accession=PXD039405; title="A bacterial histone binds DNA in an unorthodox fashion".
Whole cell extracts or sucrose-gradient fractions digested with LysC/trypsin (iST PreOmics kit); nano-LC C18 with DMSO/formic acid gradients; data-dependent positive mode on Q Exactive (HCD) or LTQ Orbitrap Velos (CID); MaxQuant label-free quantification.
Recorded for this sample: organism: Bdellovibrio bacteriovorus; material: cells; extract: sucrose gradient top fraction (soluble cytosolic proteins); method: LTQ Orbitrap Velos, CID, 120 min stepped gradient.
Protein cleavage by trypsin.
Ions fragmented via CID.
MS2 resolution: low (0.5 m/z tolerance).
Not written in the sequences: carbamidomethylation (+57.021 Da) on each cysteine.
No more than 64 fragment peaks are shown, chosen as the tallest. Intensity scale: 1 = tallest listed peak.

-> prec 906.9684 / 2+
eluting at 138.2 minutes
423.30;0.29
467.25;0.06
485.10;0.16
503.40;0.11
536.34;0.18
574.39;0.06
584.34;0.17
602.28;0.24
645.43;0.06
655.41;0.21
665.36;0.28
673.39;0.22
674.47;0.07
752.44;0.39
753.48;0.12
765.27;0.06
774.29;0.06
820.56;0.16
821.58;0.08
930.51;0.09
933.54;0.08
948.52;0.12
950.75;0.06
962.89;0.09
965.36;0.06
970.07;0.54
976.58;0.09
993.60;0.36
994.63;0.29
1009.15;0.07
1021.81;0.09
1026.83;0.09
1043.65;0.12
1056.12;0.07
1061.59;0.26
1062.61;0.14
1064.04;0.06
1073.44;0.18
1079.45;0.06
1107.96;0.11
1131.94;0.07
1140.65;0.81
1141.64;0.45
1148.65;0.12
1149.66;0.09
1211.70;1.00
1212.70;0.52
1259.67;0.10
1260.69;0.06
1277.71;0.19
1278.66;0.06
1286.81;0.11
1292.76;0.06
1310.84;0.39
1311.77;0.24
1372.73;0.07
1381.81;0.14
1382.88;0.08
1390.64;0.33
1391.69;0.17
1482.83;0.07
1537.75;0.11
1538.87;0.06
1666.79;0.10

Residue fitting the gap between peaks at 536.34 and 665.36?
Observed 129.02, residue mass 129.04, matched to glutamate (E).

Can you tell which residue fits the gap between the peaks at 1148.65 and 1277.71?
Spacing 129.06 -> glutamate (E), residue mass 129.04.

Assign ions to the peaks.
y3	423.30
y4	536.34
y5	665.36
y6	752.44
y8	993.60
y9	1140.65
y10	1211.70
y11	1310.84
y12	1381.81
y13	1482.83
b5	503.40
b6	602.28
b7	673.39
b8	820.56
b9	948.52
b10	1061.59
b11	1148.65
b12	1277.71
b13	1390.64
b14	1537.75
b15	1666.79
y8-NH3	976.58
y11-H2O	1292.76
b6-H2O	584.34
b7-H2O	655.41
b9-H2O	930.51
b10-H2O	1043.65
b12-H2O	1259.67
b13-H2O	1372.73
a6	574.39
a7	645.43
b7 iso1	674.47
y6 iso1	753.48
b8 iso1	821.58
y8 iso1	994.63
b10 iso1	1062.61
y9 iso1	1141.64
b11 iso1	1149.66
y10 iso1	1212.70
b12 iso1	1278.66
y11 iso1	1311.77
y12 iso1	1382.88
b13 iso1	1391.69
b14 iso1	1538.87

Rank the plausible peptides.
SGWTAVAFQLSEIFEK - near certain, 99%